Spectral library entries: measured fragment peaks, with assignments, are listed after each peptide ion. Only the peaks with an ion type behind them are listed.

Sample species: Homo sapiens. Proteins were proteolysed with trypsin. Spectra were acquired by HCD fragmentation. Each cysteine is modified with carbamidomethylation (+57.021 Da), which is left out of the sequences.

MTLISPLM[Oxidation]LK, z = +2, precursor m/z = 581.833
84.081 6 imm K-NH3
86.097 100 imm L/I
104.053 21 imm M
129.102 15 y1-H2O
130.086 5 y1-NH3
147.113 10 y1
187.144 12 internal TL-CO
197.128 6 internal TL-H2O
199.180 21 internal LI-CO
201.123 5 internal IS
205.100 20 a2
215.085 32 b2-H2O
215.138 12 internal TL
227.175 9 internal LI
233.095 29 b2
328.169 44 b3-H2O
346.180 17 b3
407.233 3 y3
431.270 3 a4
459.260 3 b4
553.371 7 y5-CH4SO
617.368 25 y5
640.405 16 y6-CH4SO
704.401 57 y6
753.482 10 y7-CH4SO
817.488 31 y7
866.572 8 y8-CH4SO
930.566 21 y8
1031.607 5 y9
Confidence in the match: almost certain